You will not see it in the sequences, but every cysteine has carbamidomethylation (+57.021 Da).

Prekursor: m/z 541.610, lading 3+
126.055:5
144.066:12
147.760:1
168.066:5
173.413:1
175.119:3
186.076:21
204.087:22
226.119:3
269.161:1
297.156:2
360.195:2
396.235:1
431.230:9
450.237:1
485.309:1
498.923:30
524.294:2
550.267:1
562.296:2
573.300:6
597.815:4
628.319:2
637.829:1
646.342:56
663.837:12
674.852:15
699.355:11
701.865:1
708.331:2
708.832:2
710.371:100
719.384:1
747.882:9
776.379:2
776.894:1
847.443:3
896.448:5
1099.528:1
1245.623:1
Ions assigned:
* 175.12 = y1
* 226.12 = b3
* 269.16 = a4
* 297.16 = b4
* 498.92 = y12 3+
* 524.29 = b6
* 550.27 = y8 2+
* 628.32 = y9 2+
* 663.84 = y10 2+
* 699.36 = y11 2+
* 747.88 = y12 2+
* 776.38 = y5
* 847.44 = b9
* 1099.53 = y8
Call: AGPAARPPEPT(+203.08)AER (very low)
Precursor neutral mass: 1621.808 Da

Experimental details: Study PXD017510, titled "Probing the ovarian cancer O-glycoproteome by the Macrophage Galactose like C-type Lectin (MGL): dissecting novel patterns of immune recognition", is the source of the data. The analysed material came from Homo sapiens. Experimental condition: strain: SKOV-3; material: total cell lysate; genotype: COSMC knockout (SimpleCell); medium: McCoy's 5a with 10% fetal calf serum; health: ovarian cancer; extract: VVA lectin weak affinity chromatography Tn-glycopeptide enrichment. Cleaved with trypsin. Setup: Orbitrap Fusion, HCD.